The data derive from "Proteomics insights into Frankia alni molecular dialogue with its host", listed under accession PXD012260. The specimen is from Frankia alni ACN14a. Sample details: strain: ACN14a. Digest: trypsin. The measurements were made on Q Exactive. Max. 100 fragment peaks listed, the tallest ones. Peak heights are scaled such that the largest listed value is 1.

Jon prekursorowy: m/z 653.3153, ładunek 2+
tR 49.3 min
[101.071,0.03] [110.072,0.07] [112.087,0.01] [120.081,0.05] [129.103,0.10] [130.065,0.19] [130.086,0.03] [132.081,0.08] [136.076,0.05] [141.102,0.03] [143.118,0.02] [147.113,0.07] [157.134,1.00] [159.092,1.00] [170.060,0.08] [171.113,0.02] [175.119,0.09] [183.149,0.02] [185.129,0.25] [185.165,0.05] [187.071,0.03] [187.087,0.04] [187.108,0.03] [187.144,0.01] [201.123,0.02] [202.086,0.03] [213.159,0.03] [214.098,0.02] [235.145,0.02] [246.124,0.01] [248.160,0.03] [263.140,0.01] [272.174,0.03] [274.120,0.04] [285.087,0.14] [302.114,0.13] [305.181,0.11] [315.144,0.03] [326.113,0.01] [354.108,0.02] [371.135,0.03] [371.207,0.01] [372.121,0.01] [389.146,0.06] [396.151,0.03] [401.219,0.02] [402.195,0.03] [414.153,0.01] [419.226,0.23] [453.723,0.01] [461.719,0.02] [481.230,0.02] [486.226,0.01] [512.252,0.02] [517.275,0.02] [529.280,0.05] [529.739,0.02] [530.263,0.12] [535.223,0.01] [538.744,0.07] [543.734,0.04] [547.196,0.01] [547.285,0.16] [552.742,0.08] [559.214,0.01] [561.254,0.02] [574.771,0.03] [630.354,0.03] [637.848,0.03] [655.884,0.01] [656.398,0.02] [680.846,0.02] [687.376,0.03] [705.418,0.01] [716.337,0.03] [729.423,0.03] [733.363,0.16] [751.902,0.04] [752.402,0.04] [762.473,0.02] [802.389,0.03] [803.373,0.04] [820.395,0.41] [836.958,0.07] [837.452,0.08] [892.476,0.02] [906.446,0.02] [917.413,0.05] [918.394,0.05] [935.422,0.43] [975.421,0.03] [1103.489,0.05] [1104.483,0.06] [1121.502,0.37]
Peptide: AIWDSWQNGTK
How sure: 99%
Mods: none
Monoisotopic mass: 1304.6149 Da
Precursor error: +0.8 ppm
Intensity explained: 71%
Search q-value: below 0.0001
Protein match: N5,N10-methylenetetrahydromethanopterin reductase-related protein (FRAAL4774, Q0RGH2)
Species: Frankia alni
Observed mass: 1304.616 Da
Assignments: 101.071: imm(Q); 129.103: y1-H2O; 130.086: y1-NH3; 147.113: y1; 157.134: a2; 159.092: imm(W); 185.129: b2; 246.124: internal SW-CO; 248.160: y2; 274.120: internal SW; 302.114: internal WD; 305.181: y3; 315.144: internal WQ; 371.135: internal WDS-H2O; 371.207: b3; 389.146: internal WDS; 401.219: y4-H2O; 402.195: y4-NH3; 419.226: y4; 530.263: y5-NH3; 547.285: y5; 552.742: y9-NH3++; 561.254: y9++; 716.337: y6-NH3; 733.363: y6; 802.389: y7-H2O; 803.373: y7-NH3; 820.395: y7; 917.413: y8-H2O; 918.394: y8-NH3; 935.422: y8; 1103.489: y9-H2O; 1104.483: y9-NH3; 1121.502: y9